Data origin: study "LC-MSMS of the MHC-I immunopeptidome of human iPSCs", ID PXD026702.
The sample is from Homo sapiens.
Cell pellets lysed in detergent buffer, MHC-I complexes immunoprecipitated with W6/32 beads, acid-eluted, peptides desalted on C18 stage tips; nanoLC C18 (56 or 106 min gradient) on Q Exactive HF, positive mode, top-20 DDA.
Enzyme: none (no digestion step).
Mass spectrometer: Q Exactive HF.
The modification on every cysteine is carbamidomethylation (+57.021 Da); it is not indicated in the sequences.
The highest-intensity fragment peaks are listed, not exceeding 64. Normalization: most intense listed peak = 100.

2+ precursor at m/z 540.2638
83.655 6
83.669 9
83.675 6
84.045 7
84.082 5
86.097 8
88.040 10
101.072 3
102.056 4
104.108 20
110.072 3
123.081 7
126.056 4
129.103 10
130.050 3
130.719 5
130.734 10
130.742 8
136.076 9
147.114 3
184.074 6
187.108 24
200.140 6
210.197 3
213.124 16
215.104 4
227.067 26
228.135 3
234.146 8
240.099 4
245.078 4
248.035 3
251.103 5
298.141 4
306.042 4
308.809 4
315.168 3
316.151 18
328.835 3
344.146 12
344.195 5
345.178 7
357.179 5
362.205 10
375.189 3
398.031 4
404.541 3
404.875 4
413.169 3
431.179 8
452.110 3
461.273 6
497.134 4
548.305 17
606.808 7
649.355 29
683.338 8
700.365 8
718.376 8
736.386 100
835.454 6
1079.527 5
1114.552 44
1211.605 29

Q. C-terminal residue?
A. Lysine [K].

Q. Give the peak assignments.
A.
147.114 → y1 +K
234.146 → y2 +S
362.205 → y3 +Q
461.273 → y4 +V
548.305 → y5 +S
649.355 → y6 +T
736.386 → y7 +S
835.454 → y8 +V
130.050 → b1 +[Acetyl]-S
245.078 → b2 +D
344.146 → b3 +V
431.179 → b4 +S
129.103 → y1-H2O
344.195 → y3-H2O
345.178 → y3-NH3
718.376 → y7-H2O
227.067 → b2-H2O
413.169 → b4-H2O
102.056 → a1
316.151 → a3
1079.527 → parent
187.108 → VS internal
200.140 → VQ-CO internal
215.104 → DV internal
228.135 → VQ internal
315.168 → SVQ internal
375.189 → VSTS internal
84.045 → immonium Q-NH3
84.082 → immonium K-NH3
88.040 → immonium D
101.072 → immonium Q

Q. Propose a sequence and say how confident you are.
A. [Acetyl]-SDVSTSVQSK
ID confidence: high

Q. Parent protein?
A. LINE-1 type transposase domain-containing protein 1 (L1TD1, Q5T7N2), residues 2 to 11.

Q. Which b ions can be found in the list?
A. b1, b2, b3 and b4.

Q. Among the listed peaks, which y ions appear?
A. y1, y2, y3, y4, y5, y6, y7 and y8.